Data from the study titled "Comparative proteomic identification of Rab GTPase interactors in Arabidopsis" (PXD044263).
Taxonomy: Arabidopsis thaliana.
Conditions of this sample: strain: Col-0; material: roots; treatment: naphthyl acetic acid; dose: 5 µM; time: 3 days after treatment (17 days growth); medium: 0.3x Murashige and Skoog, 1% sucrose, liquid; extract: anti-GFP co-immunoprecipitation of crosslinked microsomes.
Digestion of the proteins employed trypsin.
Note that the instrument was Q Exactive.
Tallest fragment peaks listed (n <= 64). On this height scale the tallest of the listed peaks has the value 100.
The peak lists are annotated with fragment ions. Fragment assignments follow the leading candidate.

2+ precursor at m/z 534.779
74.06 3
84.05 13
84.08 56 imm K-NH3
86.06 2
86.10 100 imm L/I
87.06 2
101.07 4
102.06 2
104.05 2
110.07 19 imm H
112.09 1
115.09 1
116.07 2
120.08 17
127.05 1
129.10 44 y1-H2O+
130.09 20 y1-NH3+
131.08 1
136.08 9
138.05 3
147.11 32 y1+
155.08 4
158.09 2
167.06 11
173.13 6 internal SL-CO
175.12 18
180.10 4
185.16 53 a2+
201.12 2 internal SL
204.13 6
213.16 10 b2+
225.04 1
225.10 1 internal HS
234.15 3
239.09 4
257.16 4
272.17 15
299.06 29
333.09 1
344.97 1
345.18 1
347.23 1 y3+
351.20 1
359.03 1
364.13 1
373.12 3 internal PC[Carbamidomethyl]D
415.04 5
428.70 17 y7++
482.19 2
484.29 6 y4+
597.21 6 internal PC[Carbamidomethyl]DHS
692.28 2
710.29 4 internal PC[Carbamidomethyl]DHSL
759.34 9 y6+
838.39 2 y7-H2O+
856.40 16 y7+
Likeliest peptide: VLPC[Carbamidomethyl]DHSLK (prob. 99%)
PTMs: carbamidomethylation on C4
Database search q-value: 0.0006
Neutral mass: 1067.543 Da